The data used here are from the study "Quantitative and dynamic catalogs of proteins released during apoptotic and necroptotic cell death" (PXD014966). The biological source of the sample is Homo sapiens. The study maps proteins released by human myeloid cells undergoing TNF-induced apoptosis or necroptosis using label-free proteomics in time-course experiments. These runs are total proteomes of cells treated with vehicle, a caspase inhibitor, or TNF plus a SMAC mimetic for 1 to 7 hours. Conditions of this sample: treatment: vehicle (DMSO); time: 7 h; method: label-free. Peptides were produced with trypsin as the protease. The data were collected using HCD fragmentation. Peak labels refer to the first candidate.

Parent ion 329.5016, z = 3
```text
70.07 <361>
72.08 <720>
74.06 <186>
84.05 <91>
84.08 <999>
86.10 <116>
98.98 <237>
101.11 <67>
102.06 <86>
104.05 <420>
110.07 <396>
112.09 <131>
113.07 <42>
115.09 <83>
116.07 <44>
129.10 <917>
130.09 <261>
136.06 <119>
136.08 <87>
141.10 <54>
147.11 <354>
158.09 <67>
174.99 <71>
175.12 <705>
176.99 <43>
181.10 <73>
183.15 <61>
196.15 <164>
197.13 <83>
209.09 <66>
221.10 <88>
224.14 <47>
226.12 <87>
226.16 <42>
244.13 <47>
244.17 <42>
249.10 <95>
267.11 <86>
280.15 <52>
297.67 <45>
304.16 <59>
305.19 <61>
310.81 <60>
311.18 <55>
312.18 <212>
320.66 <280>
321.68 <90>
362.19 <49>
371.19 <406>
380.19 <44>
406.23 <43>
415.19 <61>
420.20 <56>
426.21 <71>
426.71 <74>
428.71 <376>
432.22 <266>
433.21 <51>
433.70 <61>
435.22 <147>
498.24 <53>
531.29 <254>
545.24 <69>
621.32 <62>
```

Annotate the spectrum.
- y1, 147.11
- y1^2, 74.06
- y3, 305.19
- y4, 406.23
- y6, 621.32
- y1-H2O, 129.10
- y1-NH3, 130.09
- y2-NH3^2, 116.07
- y8-H2O^2, 435.22
- immonium V, 72.08
- immonium E-H2O, 84.05
- immonium K-NH3, 84.08
- immonium K, 101.11
- immonium E, 102.06
- immonium H, 110.07

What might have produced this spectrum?
VEHTNTGTK (confidence 95%)